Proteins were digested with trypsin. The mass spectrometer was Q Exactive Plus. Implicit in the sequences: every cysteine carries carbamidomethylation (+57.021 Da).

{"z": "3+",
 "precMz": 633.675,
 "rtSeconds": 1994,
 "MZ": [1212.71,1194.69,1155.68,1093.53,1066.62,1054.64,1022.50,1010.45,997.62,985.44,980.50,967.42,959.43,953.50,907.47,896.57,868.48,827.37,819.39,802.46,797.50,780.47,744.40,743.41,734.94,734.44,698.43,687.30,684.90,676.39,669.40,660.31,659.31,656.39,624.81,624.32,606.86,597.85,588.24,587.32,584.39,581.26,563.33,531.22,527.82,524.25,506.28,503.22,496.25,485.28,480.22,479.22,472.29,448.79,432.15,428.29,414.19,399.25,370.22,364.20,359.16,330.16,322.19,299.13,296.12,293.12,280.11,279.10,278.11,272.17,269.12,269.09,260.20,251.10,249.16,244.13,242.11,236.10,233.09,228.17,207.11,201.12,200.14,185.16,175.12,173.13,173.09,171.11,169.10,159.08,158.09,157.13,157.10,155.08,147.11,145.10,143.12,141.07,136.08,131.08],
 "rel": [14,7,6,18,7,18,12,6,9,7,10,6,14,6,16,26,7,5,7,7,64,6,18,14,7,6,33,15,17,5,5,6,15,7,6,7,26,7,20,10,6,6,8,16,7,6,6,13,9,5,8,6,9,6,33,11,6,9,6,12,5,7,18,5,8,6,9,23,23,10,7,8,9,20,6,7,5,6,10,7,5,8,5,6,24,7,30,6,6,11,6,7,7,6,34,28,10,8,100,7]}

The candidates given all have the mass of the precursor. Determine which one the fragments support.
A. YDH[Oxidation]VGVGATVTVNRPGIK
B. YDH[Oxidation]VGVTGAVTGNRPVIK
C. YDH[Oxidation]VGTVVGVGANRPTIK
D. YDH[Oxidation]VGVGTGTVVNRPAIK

Option D, YDH[Oxidation]VGVGTGTVVNRPAIK.

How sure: 90%
Fragment ions:
131.08 → internal GT-28
136.08 → immonium Y
141.07 → internal GT-18
147.11 → y1
157.10 → internal VG
159.08 → internal GT
169.10 → internal PA
173.13 → internal TV-28
201.12 → internal TV
251.10 → a2
260.20 → y2
269.09 → internal DH[Oxidation]
279.10 → b2
399.25 → y7^2
414.19 → b8-18^2
428.29 → y4
432.15 → b3
448.79 → y8^2
503.22 → a4
527.82 → y10^2
531.22 → b4
584.39 → y5
588.24 → b5
597.85 → y12-18^2
606.86 → y12^2
656.39 → y13^2
659.31 → a6
676.39 → y14-17^2
684.90 → y14^2
687.30 → b6
698.43 → y6
734.44 → y15^2
734.94 → y15^2 isotope
780.47 → y7-17
797.50 → y7
802.46 → y16-17^2
827.37 → b8-18
868.48 → y17^2
896.57 → y8
985.44 → b10-18
997.62 → y9
1054.64 → y10
1155.68 → y11
1194.69 → y12-18
1212.71 → y12